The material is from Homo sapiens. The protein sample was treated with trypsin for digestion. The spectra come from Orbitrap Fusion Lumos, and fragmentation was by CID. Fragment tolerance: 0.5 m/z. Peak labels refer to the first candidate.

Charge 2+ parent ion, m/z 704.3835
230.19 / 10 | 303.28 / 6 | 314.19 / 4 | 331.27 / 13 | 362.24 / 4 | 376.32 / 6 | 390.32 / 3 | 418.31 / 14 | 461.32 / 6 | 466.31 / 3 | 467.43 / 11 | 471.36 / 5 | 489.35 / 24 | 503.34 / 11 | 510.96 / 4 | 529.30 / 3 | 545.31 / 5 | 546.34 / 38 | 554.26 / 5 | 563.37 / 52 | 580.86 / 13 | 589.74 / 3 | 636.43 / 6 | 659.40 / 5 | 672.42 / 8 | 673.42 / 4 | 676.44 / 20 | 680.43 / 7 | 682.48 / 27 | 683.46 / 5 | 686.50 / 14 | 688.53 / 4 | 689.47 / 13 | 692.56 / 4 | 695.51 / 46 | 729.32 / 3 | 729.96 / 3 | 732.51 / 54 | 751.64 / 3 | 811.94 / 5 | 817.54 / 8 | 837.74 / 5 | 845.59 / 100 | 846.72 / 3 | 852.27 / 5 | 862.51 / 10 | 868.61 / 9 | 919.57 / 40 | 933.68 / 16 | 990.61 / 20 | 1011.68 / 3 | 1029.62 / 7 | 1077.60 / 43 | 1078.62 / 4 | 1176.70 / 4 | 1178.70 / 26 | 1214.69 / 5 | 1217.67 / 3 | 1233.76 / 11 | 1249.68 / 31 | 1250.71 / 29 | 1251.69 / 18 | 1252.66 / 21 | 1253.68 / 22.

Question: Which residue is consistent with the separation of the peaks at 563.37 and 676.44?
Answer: gap=113.07; residue=leucine or isoleucine (L/I); residue mass=113.08

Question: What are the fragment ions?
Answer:
- 303.28: a(1)
- 331.27: b(1)
- 362.24: y(3)-NH3
- 390.32: a(2)
- 418.31: b(2)
- 461.32: a(3)
- 466.31: y(4)
- 471.36: b(3)-H2O
- 489.35: b(3)
- 529.30: b(4)-NH3
- 545.31: y(5)-H2O
- 546.34: b(4)
- 563.37: y(5)
- 659.40: y(6)-NH3
- 676.44: y(6)
- 695.51: precursor-H2O^2
- 732.51: b(5)
- 817.54: a(6)
- 845.59: b(6)
- 846.72: b(6) 13C
- 862.51: y(7)
- 919.57: y(8)
- 990.61: y(9)
- 1011.68: b(8)-H2O
- 1029.62: b(8)
- 1077.60: y(10)
- 1078.62: y(10) 13C
- 1176.70: b(9)
- 1233.76: b(10)

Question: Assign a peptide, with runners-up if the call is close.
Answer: (+229.16)-TSAGWLPSFGR [0.99]